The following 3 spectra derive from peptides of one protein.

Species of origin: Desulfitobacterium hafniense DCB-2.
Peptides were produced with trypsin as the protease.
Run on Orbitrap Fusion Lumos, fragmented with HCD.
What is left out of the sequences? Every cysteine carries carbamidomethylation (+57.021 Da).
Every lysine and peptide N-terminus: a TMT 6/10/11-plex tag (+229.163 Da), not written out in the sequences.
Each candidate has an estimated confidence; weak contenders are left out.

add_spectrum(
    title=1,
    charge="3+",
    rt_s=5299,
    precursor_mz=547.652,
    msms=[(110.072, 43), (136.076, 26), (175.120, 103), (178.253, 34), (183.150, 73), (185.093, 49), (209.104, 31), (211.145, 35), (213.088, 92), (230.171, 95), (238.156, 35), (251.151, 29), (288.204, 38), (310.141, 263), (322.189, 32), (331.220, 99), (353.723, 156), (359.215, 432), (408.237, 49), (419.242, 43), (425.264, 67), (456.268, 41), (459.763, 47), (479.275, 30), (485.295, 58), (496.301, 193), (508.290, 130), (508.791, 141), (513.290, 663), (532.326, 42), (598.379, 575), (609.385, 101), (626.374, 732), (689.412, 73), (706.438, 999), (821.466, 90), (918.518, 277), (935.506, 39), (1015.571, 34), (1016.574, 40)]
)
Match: EPGLPPDPLAHLR [0.99]
Peak annotations:
110.072	immonium H
175.120	y1
183.150	internal LP-CO
185.093	internal PD-CO
209.104	internal AH
211.145	internal LP
213.088	internal PD
230.171	intact tag
251.151	internal HL
288.204	y2
310.141	internal PPD
322.189	internal LAH
331.220	a1
353.723	y6(2+)
359.215	b1
408.237	y3-NH3
419.242	internal PLAH
425.264	y3
456.268	b2
459.763	y8(2+)
479.275	y4-NH3
485.295	a3
496.301	y4
508.290	y9(2+)
508.791	y9(2+) isotope
513.290	b3
532.326	internal PLAHL
598.379	a4
609.385	y5
626.374	b4
689.412	y6-NH3
706.438	y6
821.466	y7
918.518	y8
935.506	b7
1015.571	y9
1016.574	y9 isotope

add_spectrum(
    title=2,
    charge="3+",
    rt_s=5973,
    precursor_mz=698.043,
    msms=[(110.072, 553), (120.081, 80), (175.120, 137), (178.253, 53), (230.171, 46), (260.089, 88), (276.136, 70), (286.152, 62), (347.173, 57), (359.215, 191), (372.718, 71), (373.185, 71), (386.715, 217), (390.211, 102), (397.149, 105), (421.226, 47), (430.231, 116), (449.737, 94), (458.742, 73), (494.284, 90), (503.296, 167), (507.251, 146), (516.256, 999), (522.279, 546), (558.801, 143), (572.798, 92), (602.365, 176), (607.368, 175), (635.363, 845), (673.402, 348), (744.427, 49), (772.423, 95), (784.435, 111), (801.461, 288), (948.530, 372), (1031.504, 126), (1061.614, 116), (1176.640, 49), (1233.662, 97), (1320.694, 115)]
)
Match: EYIHSGDIFQAVLSQR [0.99]
Peak annotations:
110.072	immonium H
120.081	immonium F
175.120	y1
230.171	intact tag
260.089	internal SGD
276.136	internal FQ
286.152	y2-NH3
347.173	internal FQA
359.215	b1
373.185	y3-NH3
386.715	b4(2+)
390.211	y3
397.149	internal HSGD
421.226	b5-H2O(2+)
430.231	b5(2+)
449.737	b6-H2O(2+)
458.742	b6(2+)
494.284	a2
503.296	y4
507.251	b7-H2O(2+)
516.256	b7(2+)
522.279	b2
572.798	b8(2+)
602.365	y5
607.368	a3
635.363	b3
673.402	y6
744.427	a4
772.423	b4
784.435	y7-NH3
801.461	y7
948.530	y8
1031.504	b7
1061.614	y9
1176.640	y10
1233.662	y11
1320.694	y12

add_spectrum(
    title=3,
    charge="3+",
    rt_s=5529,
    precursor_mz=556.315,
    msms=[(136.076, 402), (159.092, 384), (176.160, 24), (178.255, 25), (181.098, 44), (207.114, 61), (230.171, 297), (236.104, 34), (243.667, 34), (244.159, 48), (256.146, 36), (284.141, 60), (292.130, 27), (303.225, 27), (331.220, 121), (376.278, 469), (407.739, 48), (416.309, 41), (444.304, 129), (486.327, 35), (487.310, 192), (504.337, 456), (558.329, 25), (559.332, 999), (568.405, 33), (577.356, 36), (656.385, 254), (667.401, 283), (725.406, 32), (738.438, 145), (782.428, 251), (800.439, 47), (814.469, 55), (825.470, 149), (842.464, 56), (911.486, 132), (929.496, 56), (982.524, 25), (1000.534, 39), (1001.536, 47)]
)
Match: TIDPWSAYQK [0.99]
Peak annotations:
136.076	immonium Y
159.092	immonium W
230.171	intact tag
244.159	y2-NH3(2+)
256.146	internal PW-CO
284.141	internal PW
292.130	internal YQ
303.225	a1
331.220	b1
376.278	y1
416.309	a2
444.304	b2
486.327	y2-H2O
487.310	y2-NH3
504.337	y2
559.332	b3
656.385	b4
667.401	y3
738.438	y4
814.469	a5
825.470	y5
842.464	b5
911.486	b6-H2O
929.496	b6
982.524	b7-H2O
1000.534	b7
1001.536	b7 isotope

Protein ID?
Anthranilate synthase (Dhaf_4375, B8FVH8).

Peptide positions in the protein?
EPGLPPDPLAHLR (65-77), EYIHSGDIFQAVLSQR (225-240), TIDPWSAYQK (246-255).

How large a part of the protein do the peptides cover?
They cover 39 of 477 residues (8%).